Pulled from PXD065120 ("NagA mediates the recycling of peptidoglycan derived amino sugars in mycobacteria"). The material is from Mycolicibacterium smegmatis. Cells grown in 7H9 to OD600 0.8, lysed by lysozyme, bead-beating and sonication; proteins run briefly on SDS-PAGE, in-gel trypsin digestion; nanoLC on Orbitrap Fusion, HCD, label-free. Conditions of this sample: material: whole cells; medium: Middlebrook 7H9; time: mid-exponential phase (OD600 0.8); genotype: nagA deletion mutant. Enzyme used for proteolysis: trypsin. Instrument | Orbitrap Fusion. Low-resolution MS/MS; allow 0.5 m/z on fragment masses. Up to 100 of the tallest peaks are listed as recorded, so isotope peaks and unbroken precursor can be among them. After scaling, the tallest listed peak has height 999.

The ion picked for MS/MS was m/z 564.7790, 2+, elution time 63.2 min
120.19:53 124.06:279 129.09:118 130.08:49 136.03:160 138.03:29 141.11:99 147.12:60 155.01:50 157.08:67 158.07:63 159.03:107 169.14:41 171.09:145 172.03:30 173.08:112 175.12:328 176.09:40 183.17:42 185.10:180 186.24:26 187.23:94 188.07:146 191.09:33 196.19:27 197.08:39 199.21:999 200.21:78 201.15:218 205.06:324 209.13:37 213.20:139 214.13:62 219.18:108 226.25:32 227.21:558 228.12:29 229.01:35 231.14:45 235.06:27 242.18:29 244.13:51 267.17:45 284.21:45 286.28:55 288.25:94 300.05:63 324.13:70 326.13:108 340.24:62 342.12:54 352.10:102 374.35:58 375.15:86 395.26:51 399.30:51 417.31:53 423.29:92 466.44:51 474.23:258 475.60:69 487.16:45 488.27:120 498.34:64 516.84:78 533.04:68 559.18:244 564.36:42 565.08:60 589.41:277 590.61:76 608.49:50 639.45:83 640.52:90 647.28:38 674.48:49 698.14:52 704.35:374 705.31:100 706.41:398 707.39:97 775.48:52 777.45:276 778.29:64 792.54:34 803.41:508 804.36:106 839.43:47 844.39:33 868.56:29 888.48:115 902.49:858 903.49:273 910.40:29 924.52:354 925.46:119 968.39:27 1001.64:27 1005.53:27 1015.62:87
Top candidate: GM(ox)FAFAIAER - 0.98
Modifications: oxidation on M2 | Elemental formula: C51H77N13O14S | Calculated monoisotopic mass: 1127.5434 Da | Bonds covered: 7 of 9 | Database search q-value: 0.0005 | From protein: asparagine synthase (glutamine-hydrolyzing) (MSMEI_2532, I7FBU9) | Neutral mass: 1127.543 Da | Order not shown by the fragments: G1-M2, A8-E9
Ions assigned: 175.12 (y1), 375.15 (y3), 488.27 (y4), 559.18 (y5), 706.41 (y6), 777.45 (y7), 924.52 (y8), 205.06 (b2), 352.10 (b3), 423.29 (b4), 157.08 (y1-H2O), 324.13 (a3), 395.26 (a4), 120.19 (imm. F), 707.39 (y6+i), 778.29 (y7+i), 925.46 (y8+i)